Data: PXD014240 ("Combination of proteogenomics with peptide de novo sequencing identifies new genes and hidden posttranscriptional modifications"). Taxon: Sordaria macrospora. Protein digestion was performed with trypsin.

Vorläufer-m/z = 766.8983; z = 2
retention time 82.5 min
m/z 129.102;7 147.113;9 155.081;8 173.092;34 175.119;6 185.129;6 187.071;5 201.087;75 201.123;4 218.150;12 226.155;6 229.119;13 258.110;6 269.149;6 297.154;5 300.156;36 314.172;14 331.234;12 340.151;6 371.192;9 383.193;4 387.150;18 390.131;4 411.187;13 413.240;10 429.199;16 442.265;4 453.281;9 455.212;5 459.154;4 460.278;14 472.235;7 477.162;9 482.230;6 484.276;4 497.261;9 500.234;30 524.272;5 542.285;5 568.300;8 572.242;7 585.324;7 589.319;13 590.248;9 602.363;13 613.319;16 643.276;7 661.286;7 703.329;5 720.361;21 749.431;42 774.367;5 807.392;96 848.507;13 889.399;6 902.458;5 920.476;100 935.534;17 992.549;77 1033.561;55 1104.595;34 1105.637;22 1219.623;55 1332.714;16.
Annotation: y1 147.113, y2 218.150, y3 331.234, y4 460.278, y5 589.319, y6 720.361, y7 807.392, y8 920.476, y9 1033.561, y10 1104.595, y11 1219.623, y12 1332.714, b2 201.087, b3 314.172, b4 429.199, b5 500.234, b6 613.319, y1-H2O 129.102, y2-NH3 201.123, y4-H2O 442.265, y6-NH3 703.329, y8-H2O 902.458, b4-H2O 411.187, b5-H2O 482.230, a2 173.092, a6 585.324, internal AL 185.129, internal DA 187.071, internal ID 229.119, internal IDA 300.156, internal MEE 390.131, internal IDAL 413.240, internal SMEE 477.162
Leading candidate: AEIDALLSMEELAK, 0.99
Chemical formula: C66H113N15O24S
Calculated monoisotopic mass: 1531.7804 Da
Taxon: Sordaria macrospora
Measured neutral mass: 1531.782 Da